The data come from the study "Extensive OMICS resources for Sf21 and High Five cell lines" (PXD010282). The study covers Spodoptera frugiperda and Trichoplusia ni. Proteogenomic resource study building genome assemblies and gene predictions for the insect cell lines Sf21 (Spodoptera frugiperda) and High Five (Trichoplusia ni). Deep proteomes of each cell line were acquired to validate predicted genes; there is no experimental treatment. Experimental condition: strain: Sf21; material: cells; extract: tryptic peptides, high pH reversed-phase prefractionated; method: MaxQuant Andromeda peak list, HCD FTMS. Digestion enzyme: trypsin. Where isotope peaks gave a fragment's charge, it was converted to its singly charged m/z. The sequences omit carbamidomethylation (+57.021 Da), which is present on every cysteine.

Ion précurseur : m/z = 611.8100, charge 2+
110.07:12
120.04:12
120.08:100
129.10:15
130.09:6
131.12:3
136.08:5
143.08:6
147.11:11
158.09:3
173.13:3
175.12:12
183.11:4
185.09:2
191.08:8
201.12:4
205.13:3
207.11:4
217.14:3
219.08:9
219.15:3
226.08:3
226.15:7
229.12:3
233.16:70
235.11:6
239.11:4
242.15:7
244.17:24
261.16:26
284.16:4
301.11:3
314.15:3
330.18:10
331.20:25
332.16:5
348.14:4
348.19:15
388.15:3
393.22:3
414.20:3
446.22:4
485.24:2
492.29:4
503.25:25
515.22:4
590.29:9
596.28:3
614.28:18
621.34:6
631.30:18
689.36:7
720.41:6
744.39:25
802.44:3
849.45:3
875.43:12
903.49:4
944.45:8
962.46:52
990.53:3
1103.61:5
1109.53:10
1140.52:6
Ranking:
  LFSMLQGDSPK - firm
Modified residues: none
Molecular formula: C54H87N13O17S
Error: -0.7 ppm
Cleavages seen: 10 of 10
Observed mass: 1221.605 Da
Assigned peaks: F immonium = 120.08, y1-H2O = 129.10, y1-NH3 = 130.09, y1 = 147.11, SP internal = 185.09, SM-CO internal = 191.08, FS-CO internal = 207.11, SM internal = 219.08, y2-H2O = 226.15, a2 = 233.16, FS internal = 235.11, LQ internal = 242.15, y2 = 244.17, b2 = 261.16, QGD internal = 301.11, SML-H2O internal = 314.15, b3-H2O = 330.18, y3 = 331.20, SML internal = 332.16, b3 = 348.19, QGDS internal = 388.15, LQGD internal = 414.20, y4 = 446.22, y5-H2O = 485.24, y5 = 503.25, y6-NH3 = 614.28, y6 = 631.30, y7 = 744.39, y8 = 875.43, y9-H2O = 944.45, y9 = 962.46, y10 = 1109.53